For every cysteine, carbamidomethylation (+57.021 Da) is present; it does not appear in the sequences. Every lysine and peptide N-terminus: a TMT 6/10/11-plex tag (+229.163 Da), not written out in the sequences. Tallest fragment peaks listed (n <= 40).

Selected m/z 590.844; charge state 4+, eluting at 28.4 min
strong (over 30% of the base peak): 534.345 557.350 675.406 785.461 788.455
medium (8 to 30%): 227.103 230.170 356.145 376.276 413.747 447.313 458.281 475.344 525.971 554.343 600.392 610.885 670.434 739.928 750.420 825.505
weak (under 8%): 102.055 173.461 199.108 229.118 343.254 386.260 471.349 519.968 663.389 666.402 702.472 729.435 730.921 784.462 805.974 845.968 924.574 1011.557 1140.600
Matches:
* IDVLDPEELKSESAK, very high
Modifications: only the fixed ones
Formula: C96[13C]12H181N20[15N]3O34
Calculated monoisotopic mass: 2359.3455 Da
Share of listed intensity explained: 91%
Bond coverage: 14 of 14
Taxon: Homo sapiens
Precursor neutral mass: 2359.347 Da
Peak identities: 785.46 [b5], 557.35 [b3], 534.35 [y3], 788.46 [y10^2], 675.41 [y8^2], 750.42 [y5], 376.28 [y1], 458.28 [b2], 670.43 [b4], 554.34 [y6^2], 610.89 [y7^2], 230.17 [intact tag], 227.10 [int. PE], 447.31 [y2], 739.93 [y9^2], 600.39 [int. ELK], 356.15 [int. PEE], 525.97 [y10^3], 663.39 [y4], 199.11 [int. PE-CO], 845.97 [y11^2], 1011.56 [b7], 730.92 [y9-H2O^2], 666.40 [y8-H2O^2], 1140.60 [b8], 343.25 [b1], 102.06 [imm(E)], 229.12 [int. LD], 805.97 [b10^2], 729.44 [int. EELK], 471.35 [int. LK]

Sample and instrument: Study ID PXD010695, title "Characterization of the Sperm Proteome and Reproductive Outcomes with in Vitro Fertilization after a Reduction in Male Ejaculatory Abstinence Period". The sample derives from Homo sapiens. Sample conditions: material: sperm from semen; clinical group: normal. Digested with trypsin. Mass spectrometer: Orbitrap Fusion. Fragmentation method: HCD.